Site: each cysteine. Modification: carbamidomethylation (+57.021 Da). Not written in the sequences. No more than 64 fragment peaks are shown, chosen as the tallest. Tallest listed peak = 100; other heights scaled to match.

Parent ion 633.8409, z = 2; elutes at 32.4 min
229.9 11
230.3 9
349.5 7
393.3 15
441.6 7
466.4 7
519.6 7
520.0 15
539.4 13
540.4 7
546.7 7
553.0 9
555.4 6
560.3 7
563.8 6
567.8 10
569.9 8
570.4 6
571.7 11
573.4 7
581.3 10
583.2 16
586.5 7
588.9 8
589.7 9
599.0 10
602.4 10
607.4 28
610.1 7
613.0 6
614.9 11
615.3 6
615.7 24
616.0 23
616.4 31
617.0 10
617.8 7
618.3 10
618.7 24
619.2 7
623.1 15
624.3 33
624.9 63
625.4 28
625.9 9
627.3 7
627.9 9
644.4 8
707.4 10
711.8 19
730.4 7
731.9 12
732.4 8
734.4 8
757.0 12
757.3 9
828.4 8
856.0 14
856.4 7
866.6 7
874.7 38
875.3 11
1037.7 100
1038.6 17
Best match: QTTYEEVRLK
How sure: 45%
Lower-ranked matches: TKYETELNLR [15%]
Precursor neutral mass: 1265.667 Da
Labelled peaks for the first candidate:
229.9 11 b2
230.3 9 ?
349.5 7 ?
393.3 15 ?
441.6 7 ?
466.4 7 ?
519.6 7 ?
520.0 15 ?
539.4 13 ?
540.4 7 ?
546.7 7 ?
553.0 9 ?
555.4 6 ?
560.3 7 ?
563.8 6 ?
567.8 10 ?
569.9 8 y9^2+
570.4 6 ?
571.7 11 ?
573.4 7 ?
581.3 10 ?
583.2 16 ?
586.5 7 ?
588.9 8 ?
589.7 9 ?
599.0 10 ?
602.4 10 ?
607.4 28 ?
610.1 7 ?
613.0 6 ?
614.9 11 ?
615.3 6 ?
615.7 24 ?
616.0 23 ?
616.4 31 ?
617.0 10 ?
617.8 7 ?
618.3 10 ?
618.7 24 ?
619.2 7 ?
623.1 15 b5
624.3 33 ?
624.9 63 precursor-H2O^2+
625.4 28 ?
625.9 9 ?
627.3 7 y5-NH3
627.9 9 ?
644.4 8 y5
707.4 10 ?
711.8 19 ?
730.4 7 ?
731.9 12 ?
732.4 8 ?
734.4 8 ?
757.0 12 ?
757.3 9 ?
828.4 8 ?
856.0 14 ?
856.4 7 ?
866.6 7 ?
874.7 38 ?
875.3 11 ?
1037.7 100 y8
1038.6 17 y8 iso1

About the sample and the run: Organism of origin: Arabidopsis thaliana. Recorded for this sample: strain: Col-0; material: seedlings; time: 12 days growth; extract: Strep-Tactin affinity purification of TST-AGO1 complexes. Digestion protease: trypsin. Precursors were fragmented using CID; instrument: Orbitrap Fusion. Expect fragment mass errors of up to 0.5 m/z.